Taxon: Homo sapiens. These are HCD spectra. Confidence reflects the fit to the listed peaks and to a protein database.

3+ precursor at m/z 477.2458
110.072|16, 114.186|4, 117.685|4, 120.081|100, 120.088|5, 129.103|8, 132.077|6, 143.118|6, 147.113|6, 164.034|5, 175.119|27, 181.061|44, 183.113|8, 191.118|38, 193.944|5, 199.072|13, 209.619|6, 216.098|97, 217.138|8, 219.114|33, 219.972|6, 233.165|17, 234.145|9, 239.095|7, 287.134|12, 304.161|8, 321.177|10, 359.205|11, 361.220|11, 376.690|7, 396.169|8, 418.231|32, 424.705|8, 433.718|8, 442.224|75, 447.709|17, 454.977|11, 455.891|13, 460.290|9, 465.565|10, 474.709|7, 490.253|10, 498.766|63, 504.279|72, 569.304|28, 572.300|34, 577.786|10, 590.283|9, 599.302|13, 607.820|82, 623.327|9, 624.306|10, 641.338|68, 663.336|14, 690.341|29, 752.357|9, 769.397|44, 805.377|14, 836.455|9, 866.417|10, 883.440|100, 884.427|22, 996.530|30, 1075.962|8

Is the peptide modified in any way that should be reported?
No, none.

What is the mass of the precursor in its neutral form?
1428.716 Da, where the mass equals 3 times (m/z − 1.00728).

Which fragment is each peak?
y1	175.119
y2	304.161
y4	504.279
y5	641.338
y5^2	321.177
y6	769.397
y7	883.440
y7^2	442.224
y8	996.530
y8^2	498.766
y9^2	572.300
y10^2	607.820
b2	216.098
b3	287.134
y5-H2O	623.327
y5-NH3	624.306
y6-NH3^2	376.690
y7-NH3	866.417
y8-NH3^2	490.253
y10-NH3^2	599.302
y11-NH3^2	663.336
b2-NH3	199.072
internal AF-CO	191.118
internal AF	219.114
Imm-H	110.072
Imm-F	120.081

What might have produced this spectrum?
SQAFINQHTVER (0.99)

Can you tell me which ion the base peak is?
m/z 883.440 represents y7, namely the last 7 residues (NQHTVER), charge 1+.

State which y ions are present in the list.
y1, y2, y4, y5, y6, y7, y8, y9 and y10.